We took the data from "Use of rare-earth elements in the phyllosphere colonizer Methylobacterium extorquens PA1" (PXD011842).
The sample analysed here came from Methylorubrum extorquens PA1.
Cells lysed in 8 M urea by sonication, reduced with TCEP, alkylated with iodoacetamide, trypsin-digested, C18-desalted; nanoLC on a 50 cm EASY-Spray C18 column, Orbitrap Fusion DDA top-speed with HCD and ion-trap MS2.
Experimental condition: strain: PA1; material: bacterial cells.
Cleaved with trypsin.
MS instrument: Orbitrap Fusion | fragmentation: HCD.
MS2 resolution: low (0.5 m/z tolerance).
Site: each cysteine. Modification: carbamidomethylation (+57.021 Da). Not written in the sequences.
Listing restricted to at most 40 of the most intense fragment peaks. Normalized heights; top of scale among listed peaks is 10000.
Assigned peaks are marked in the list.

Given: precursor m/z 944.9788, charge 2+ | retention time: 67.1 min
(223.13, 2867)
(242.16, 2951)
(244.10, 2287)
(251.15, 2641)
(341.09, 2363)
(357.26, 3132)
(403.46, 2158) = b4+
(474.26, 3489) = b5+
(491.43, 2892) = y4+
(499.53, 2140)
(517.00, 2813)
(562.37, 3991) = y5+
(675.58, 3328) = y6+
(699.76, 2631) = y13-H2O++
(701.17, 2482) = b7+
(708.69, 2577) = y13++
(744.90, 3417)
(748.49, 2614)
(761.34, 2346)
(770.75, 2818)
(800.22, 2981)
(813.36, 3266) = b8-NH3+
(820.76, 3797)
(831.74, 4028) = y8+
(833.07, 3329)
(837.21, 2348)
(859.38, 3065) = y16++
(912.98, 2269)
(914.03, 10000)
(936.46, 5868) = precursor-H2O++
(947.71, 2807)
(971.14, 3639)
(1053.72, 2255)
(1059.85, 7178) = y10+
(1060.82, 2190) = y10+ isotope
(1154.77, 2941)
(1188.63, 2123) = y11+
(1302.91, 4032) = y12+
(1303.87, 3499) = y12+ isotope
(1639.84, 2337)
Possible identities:
- ATDDAINEIDGVLASKEK | 0.99
Modified residues: none
Elemental formula: C79H133N21O32
Calculated mass: 1887.9426 Da
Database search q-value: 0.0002
Protein: Ribosome-recycling factor (frr, A9W4H6)
Species: Methylorubrum extorquens
Measured neutral mass: 1887.943 Da